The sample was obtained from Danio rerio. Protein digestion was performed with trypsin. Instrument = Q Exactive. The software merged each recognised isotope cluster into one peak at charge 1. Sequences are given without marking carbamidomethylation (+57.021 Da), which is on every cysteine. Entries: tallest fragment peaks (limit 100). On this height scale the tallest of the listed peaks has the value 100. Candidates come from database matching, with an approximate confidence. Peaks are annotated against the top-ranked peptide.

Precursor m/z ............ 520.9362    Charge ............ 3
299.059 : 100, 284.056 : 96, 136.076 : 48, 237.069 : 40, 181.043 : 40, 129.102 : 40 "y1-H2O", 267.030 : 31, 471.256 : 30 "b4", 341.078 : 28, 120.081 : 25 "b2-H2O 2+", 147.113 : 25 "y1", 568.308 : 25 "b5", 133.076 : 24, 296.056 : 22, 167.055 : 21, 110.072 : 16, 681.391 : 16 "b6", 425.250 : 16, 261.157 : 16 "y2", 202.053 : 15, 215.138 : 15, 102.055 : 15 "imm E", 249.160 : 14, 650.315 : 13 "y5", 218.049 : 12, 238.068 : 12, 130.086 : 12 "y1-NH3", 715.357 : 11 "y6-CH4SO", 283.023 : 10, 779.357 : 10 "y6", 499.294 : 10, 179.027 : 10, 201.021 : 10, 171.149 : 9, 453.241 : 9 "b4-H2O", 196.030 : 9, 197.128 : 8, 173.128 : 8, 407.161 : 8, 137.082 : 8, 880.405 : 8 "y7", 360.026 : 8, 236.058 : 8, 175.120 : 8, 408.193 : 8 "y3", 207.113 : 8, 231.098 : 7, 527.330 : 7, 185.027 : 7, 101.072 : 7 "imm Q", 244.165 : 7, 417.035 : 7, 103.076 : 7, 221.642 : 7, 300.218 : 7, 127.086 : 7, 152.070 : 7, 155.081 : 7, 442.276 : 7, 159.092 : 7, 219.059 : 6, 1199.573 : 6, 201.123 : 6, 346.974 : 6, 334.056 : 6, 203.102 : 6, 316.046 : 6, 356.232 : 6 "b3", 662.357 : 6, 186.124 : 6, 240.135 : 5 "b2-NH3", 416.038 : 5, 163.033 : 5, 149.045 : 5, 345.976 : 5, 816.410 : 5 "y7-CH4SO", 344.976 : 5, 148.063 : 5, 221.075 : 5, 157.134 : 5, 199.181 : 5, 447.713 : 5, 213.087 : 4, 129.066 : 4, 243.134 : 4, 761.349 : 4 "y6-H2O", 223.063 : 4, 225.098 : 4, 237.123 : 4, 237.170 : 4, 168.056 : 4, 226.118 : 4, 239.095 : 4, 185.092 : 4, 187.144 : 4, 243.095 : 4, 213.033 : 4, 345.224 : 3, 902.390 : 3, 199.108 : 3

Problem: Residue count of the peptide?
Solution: Number of residues: 13.

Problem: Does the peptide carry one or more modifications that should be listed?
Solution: Yes. The peptide carries the following: oxidation on M11.

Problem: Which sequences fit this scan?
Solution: KQVDPLTEELM(ox)NK
Probability: 0.99